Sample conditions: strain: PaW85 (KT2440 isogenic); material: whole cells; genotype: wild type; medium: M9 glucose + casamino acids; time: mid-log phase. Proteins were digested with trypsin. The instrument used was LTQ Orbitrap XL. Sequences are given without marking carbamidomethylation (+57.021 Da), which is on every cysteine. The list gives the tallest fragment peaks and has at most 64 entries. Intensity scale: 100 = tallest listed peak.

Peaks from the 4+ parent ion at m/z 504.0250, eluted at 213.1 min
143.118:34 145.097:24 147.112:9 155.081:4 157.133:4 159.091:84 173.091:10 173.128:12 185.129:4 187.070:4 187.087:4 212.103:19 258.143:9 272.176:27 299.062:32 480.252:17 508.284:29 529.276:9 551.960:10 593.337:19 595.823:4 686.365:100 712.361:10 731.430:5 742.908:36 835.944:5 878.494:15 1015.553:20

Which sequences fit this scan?
ATGLWLGEAVHFVEKVEK
Confidence: high
Alternatives: none found

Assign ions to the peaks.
{"145.097": "a2", "147.112": "y1", "155.081": "b2-H2O", "159.091": "W immonium", "173.091": "b2", "187.070": "GE internal", "212.103": "b3-H2O", "258.143": "y2-H2O", "508.284": "y8++", "529.276": "b5", "593.337": "y10++", "686.365": "y12++", "731.430": "y6", "742.908": "y13++", "835.944": "y14++", "878.494": "y7", "1015.553": "y8"}